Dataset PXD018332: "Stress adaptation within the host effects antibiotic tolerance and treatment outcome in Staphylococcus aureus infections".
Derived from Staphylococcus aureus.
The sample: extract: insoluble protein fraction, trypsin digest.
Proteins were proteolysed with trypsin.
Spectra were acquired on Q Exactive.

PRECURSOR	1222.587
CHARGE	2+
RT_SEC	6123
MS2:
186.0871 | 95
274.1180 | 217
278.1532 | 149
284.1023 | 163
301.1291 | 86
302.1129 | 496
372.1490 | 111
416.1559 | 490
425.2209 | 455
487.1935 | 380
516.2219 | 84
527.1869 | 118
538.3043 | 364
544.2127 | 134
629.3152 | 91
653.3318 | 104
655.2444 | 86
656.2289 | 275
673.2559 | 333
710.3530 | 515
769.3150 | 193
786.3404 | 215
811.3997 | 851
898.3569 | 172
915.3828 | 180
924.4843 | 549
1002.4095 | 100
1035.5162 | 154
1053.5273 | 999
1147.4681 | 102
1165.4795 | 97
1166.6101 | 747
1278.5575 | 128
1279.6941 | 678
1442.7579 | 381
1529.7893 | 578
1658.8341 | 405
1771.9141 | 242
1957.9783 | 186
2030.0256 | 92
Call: DWNAGELESYLIEITGDIFMK - 0.99
Formula: C111H166N24O36S
Monoisotopic mass: 2443.1617 Da
Bonds covered: 18 of 20
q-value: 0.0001
Taxon: Staphylococcus aureus
Observed mass: 2443.159 Da
Fragment matches:
186.09  int NA
274.12  a2
278.15  y2
284.10  b2-H2O
301.13  int WN
302.11  b2
372.15  int NAGE
416.16  b3
425.22  y3
487.19  b4
516.22  a5
527.19  b5-NH3
538.30  y4
544.21  b5
653.33  y5
655.24  b6-H2O
656.23  b6-NH3
673.26  b6
710.35  y6
769.32  b7-NH3
786.34  b7
811.40  y7
898.36  b8-NH3
915.38  b8
924.48  y8
1002.41  b9
1035.52  y9-H2O
1053.53  y9
1147.47  b10-H2O
1165.48  b10
1166.61  y10
1278.56  b11
1279.69  y11
1442.76  y12
1529.79  y13
1658.83  y14
1771.91  y15
1957.98  y17